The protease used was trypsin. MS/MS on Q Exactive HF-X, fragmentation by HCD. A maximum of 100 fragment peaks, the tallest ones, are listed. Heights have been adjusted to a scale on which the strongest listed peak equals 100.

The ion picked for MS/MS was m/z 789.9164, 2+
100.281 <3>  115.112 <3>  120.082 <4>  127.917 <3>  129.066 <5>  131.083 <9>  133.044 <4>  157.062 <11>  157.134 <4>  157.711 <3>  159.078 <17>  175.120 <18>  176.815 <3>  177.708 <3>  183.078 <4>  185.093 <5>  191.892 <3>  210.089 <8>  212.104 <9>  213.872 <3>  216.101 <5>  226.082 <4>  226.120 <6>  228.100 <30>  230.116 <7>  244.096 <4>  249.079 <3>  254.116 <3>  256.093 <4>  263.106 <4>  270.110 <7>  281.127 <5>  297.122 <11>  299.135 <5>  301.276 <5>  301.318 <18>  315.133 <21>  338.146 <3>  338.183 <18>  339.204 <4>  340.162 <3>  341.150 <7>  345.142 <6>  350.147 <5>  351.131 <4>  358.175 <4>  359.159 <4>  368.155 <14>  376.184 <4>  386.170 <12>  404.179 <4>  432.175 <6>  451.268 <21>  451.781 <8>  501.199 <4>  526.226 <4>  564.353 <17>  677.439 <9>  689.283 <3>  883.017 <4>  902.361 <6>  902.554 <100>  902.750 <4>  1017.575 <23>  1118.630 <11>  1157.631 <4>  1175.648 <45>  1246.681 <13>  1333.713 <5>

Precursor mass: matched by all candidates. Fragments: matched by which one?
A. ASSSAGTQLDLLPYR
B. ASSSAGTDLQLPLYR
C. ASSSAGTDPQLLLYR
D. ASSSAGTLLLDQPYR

Option C, ASSSAGTDPQLLLYR.

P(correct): 0.99
Peak labels:
internal AG 129.066
a2+ 131.083
b2+ 159.078
y1+ 175.120
internal AGT-H2O 212.104
internal SAG 216.101
internal PQ 226.120
b3-H2O+ 228.100
internal AGT 230.116
b4-H2O+ 315.133
y2+ 338.183
internal PQL 339.204
internal DPQ 341.150
internal AGTD 345.142
a5+ 376.184
b5-H2O+ 386.170
b5+ 404.179
y3+ 451.268
y7++ 451.781
y4+ 564.353
y5+ 677.439
y7+ 902.554
y8+ 1017.575
y9+ 1118.630
y10-H2O+ 1157.631
y10+ 1175.648
y11+ 1246.681
y12+ 1333.713